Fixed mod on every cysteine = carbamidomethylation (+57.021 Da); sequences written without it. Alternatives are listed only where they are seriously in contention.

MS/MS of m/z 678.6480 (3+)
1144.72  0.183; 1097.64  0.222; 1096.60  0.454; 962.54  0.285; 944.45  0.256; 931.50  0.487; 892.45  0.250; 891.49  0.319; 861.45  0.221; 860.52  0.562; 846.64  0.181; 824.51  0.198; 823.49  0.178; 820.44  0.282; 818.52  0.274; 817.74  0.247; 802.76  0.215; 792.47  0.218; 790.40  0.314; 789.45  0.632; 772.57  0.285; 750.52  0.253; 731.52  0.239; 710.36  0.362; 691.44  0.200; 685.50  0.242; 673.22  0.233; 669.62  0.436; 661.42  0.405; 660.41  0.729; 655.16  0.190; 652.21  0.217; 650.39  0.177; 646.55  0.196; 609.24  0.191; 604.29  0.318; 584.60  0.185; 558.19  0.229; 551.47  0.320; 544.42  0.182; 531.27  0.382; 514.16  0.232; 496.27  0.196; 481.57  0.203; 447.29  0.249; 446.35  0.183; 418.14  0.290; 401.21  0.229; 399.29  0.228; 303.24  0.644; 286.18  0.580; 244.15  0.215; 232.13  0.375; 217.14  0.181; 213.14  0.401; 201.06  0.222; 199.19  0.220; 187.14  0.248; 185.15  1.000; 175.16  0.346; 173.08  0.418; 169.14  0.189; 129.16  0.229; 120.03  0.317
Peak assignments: a2 185.15 | y5 660.41 | y2 303.24 | y6 789.45 | y2-NH3 286.18 | y7 860.52 | y8 931.50 | y5 M+1 661.42 | b2 213.14 | y4 531.27 | y1 175.16 | imm. F 120.03 | y6 M+1 790.40 | y3 418.14 | y3-NH3 401.21 | y7 M+1 861.45
Candidate sequences:
1) VIPDDFESEAAAEELDQR: 0.99
Precursor mass error: -0.2 ppm
Share of listed intensity explained: 39%
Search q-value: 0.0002
Source protein: Uncharacterized protein (TGME49_278450, S8EWC4)
Location: 269-286
Species: Toxoplasma gondii
Precursor neutral mass: 2032.922 Da
Stretches of unproven order: V1-I2, P3-A10

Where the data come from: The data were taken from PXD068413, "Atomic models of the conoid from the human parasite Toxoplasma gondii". The sample is from Toxoplasma gondii. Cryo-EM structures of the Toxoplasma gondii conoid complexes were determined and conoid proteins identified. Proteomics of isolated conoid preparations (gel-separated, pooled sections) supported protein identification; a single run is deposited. Proteolysis was carried out with trypsin. Instrument = Orbitrap Eclipse. Low-resolution MS/MS; allow 0.5 m/z on fragment masses.